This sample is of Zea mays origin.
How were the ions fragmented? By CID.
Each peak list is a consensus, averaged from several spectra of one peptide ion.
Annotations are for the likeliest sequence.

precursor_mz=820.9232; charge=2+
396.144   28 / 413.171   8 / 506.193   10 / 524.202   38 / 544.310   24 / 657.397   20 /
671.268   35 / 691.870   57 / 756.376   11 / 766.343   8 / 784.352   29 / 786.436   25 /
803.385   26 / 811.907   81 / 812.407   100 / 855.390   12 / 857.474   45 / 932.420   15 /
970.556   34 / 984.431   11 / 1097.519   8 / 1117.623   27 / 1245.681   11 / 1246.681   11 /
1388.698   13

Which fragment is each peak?
396.144 is b3; 506.193 is b4-H2O; 524.202 is b4; 544.310 is y5; 657.397 is y6; 671.268 is b5; 691.870 is y12++; 766.343 is b6-H2O; 784.352 is b6; 786.436 is y7; 811.907 is parent-H2O++; 812.407 is parent-NH3++; 855.390 is b7; 857.474 is y8; 970.556 is y9; 984.431 is b8; 1097.519 is b9; 1117.623 is y10; 1245.681 is y11; 1246.681 is y11 13C

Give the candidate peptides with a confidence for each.
EEHQFLAELGLAQR
How sure: very strong

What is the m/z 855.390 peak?
The peak at m/z 855.390 belongs to b7, i.e. the first 7 residues (EEHQFLA), charge 1+.

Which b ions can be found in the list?
b3, b4, b5, b6, b7, b8 and b9.

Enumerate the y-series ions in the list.
y5, y6, y7, y8, y9, y10, y11 and y12.